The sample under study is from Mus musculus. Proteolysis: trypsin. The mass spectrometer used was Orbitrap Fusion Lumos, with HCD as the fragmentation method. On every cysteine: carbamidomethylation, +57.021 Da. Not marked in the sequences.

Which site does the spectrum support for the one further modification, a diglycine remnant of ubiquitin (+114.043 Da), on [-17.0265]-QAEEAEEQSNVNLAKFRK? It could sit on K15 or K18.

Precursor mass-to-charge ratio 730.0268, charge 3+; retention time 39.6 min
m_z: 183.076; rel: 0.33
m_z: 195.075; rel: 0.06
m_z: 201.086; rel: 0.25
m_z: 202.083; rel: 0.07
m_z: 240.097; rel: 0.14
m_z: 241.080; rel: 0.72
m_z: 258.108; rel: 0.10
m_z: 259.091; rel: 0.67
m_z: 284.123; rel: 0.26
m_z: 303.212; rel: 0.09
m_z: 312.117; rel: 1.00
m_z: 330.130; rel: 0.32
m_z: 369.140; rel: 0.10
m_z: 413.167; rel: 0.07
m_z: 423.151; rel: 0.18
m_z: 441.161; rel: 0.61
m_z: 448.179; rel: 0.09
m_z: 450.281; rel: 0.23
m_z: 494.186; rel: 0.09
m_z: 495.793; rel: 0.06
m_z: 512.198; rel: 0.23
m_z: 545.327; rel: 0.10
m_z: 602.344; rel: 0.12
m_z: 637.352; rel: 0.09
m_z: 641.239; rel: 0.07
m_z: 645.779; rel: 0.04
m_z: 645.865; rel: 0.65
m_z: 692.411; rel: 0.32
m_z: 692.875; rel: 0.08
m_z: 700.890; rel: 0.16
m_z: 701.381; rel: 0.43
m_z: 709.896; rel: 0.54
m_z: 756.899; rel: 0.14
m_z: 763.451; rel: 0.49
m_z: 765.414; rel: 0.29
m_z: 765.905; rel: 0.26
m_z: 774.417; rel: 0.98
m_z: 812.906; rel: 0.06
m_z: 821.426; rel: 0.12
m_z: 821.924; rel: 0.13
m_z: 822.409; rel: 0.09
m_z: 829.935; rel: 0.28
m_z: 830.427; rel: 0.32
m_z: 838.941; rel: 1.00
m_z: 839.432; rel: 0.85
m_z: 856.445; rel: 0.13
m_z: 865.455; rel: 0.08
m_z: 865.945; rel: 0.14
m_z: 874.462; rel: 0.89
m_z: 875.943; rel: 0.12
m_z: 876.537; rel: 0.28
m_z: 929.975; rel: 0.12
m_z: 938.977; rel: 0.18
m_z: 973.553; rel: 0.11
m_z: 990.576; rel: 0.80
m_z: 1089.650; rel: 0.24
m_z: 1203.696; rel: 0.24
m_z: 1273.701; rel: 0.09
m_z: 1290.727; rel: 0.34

[-17.0265]-QAEEAEEQSNVNLAK[+114.0429]FRK, with K15 as the site. K15 accounts for y2 at 303.212 and y3 at 450.281, which K18 cannot do.

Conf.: 99%
Fragment annotation:
mz,ion
312.117,b3
838.941,y13++
774.417,y12++
874.462,y14++
990.576,y7
241.080,internal EE-H2O
259.091,internal EE
645.865,y10++
441.161,b4
709.896,y11++
763.451,y5
701.381,y11-NH3++
1290.727,y10
183.076,b2
830.427,y13-NH3++
692.411,y4
330.130,internal AEE
765.414,y12-H2O++
829.935,y13-H2O++
876.537,y6
765.905,y12-NH3++
284.123,a3
201.086,internal AE
1089.650,y8
1203.696,y9
450.281,y3
512.198,b5
938.977,y15++
423.151,b4-H2O
700.890,y11-H2O++
865.945,y14-NH3++
240.097,internal EQ-H2O
929.975,y15-H2O++
602.344,y9++
973.553,y7-NH3
258.108,internal EQ
545.327,y8++
303.212,y2
1273.701,y10-NH3
494.186,b5-H2O
637.352,y10-NH3++
865.455,y14-H2O++
413.167,a4
641.239,b6
202.083,internal SN
495.793,y7++